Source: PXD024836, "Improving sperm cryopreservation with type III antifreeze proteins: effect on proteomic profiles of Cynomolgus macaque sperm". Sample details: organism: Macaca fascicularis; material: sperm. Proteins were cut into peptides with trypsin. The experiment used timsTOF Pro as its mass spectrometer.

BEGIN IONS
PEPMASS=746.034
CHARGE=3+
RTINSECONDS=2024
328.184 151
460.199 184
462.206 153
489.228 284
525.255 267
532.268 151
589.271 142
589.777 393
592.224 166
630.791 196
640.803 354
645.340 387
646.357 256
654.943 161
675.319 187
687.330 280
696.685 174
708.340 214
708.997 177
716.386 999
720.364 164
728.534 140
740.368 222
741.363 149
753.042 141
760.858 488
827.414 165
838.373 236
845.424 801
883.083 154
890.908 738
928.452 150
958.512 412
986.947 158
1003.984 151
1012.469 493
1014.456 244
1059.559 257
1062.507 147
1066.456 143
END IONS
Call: IVDKPGDHDAETLEAIAENAK, fairly high
PTMs: none
Chemical formula: C95H154N26O36
Share of listed intensity explained: 55%
Bond coverage: 10 of 20
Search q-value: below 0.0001
Precursor neutral mass: 2235.080 Da
Order not shown by the fragments: P5-D9, A10-E11, A15-I16, A17-K21
Fragment matches:
y7: 716.386
y8: 845.424
y17(2+): 890.908
y19(2+): 1012.469
b14(2+): 760.858
y9: 958.512
b9(2+): 489.228
b13-H2O(2+): 687.330
y10: 1059.559
y20(3+): 708.340
b12-H2O(2+): 630.791
y19(3+): 675.319
y8-H2O: 827.414
b3: 328.184
y5: 532.268
b11(2+): 589.271